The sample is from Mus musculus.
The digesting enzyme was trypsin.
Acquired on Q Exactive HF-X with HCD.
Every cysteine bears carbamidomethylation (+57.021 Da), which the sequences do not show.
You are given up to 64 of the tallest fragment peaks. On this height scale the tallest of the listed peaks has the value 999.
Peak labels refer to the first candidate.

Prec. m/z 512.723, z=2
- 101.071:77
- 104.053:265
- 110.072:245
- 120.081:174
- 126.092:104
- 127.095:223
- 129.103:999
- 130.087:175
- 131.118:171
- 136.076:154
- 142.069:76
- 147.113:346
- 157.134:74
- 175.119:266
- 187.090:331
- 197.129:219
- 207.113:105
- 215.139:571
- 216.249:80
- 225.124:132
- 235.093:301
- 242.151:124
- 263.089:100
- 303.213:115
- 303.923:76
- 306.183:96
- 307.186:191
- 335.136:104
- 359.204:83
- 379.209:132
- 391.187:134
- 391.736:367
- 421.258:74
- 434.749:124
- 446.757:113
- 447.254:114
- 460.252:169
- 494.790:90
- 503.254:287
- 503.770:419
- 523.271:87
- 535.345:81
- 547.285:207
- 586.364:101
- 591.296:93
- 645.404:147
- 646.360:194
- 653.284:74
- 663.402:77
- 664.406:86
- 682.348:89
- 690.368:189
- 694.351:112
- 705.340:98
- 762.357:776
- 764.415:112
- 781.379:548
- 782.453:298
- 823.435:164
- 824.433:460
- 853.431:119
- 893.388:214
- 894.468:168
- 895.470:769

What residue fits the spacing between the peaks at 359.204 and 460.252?
gap=101.048; residue=threonine (T); residue mass=101.048

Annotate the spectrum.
[(175.119, "y1 +R"), (359.204, "y3 +SP"), (460.252, "y4 +T"), (591.296, "y5 +M"), (705.340, "y6 +N"), (762.357, "y7 +G"), (263.089, "b2 +MM"), (235.093, "a2"), (104.053, "imm M")]

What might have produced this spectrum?
MMGNMTSPR
Match confidence: 99%

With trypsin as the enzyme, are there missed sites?
None.

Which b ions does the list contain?
b2.

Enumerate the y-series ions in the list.
y1, y3, y4, y5, y6 and y7.